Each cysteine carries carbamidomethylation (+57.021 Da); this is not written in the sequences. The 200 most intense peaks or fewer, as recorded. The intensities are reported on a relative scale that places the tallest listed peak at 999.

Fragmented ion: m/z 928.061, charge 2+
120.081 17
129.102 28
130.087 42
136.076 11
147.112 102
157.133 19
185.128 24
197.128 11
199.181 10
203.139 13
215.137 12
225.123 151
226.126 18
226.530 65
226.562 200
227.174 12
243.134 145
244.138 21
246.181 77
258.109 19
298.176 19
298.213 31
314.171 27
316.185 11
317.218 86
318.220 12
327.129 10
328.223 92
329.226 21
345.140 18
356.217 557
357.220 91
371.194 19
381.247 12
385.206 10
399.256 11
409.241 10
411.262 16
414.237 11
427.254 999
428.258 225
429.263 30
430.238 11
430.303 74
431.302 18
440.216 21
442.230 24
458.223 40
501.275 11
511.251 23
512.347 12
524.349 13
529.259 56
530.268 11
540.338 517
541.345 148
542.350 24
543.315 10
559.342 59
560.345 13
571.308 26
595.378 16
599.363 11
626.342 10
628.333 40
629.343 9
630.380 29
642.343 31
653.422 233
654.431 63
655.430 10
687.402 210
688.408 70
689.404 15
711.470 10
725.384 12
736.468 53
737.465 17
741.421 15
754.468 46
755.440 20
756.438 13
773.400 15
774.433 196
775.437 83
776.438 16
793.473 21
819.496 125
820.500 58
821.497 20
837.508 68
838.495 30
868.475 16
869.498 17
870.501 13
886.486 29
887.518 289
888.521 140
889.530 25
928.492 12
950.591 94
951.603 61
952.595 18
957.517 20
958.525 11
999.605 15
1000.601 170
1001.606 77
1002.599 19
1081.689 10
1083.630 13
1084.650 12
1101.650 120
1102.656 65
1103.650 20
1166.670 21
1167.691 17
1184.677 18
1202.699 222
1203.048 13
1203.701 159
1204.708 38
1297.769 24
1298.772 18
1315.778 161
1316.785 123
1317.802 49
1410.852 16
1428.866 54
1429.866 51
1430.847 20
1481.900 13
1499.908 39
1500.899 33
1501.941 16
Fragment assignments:
147.112 → y1 +K
246.181 → y2 +V
317.218 → y3 +A
430.303 → y4 +L
559.342 → y5 +E
630.380 → y6 +A
687.402 → y7 +G
774.433 → y8 +S
887.518 → y9 +I
1000.601 → y10 +I
1101.650 → y11 +T
1202.699 → y12 +T
1315.778 → y13 +L
1428.866 → y14 +I
1499.908 → y15 +A
243.134 → b2 +[Acetyl]-SI
356.217 → b3 +I
427.254 → b4 +A
540.338 → b5 +I
653.422 → b6 +L
754.468 → b7 +T
1081.689 → b10 +TII
129.102 → y1-H2O
130.087 → y1-NH3
1083.630 → y11-H2O
1184.677 → y12-H2O
1297.769 → y13-H2O
1410.852 → y14-H2O
1481.900 → y15-H2O
225.123 → b2-H2O
409.241 → b4-H2O
837.508 → b8-H2O
950.591 → b9-H2O
215.137 → a2
328.223 → a3
512.347 → a5
157.133 → int(IA-CO)
185.128 → int(IA)
199.181 → int(II-CO)
227.174 → int(II)
258.109 → int(GAE)
298.176 → int(LTT-H2O)
298.213 → int(IIA)
314.171 → int(AEL)
316.185 → int(LTT)
345.140 → int(SGAE)
371.194 → int(GAEL)
385.206 → int(AELA)
226.126 → b2-H2O iso1
244.138 → b2 iso1
318.220 → y3 iso1
329.226 → a3 iso1
357.220 → b3 iso1
428.258 → b4 iso1
429.263 → b4 iso2
541.345 → b5 iso1
542.350 → b5 iso2
560.345 → y5 iso1
654.431 → b6 iso1
655.430 → b6 iso2
688.408 → y7 iso1
775.437 → y8 iso1
776.438 → y8 iso2
888.521 → y9 iso1
889.530 → y9 iso2
1001.606 → y10 iso1
1102.656 → y11 iso1
1103.650 → y11 iso2
1203.701 → y12 iso1
1204.708 → y12 iso2
1298.772 → y13-H2O iso1
1316.785 → y13 iso1
1429.866 → y14 iso1
1500.899 → y15 iso1
Candidate peptides: {"[Acetyl]-SIIAILTTIISGAELAVK": 0.99}
Mods: acetylation on the N-terminus
Chemical formula: C85H151N19O26
Calculated monoisotopic mass: 1854.1078 Da

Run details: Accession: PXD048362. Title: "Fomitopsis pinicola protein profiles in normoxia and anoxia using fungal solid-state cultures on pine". Sample: Fomitopsis pinicola. Proteolysis: trypsin. Acquisition was done on Orbitrap Exploris 480.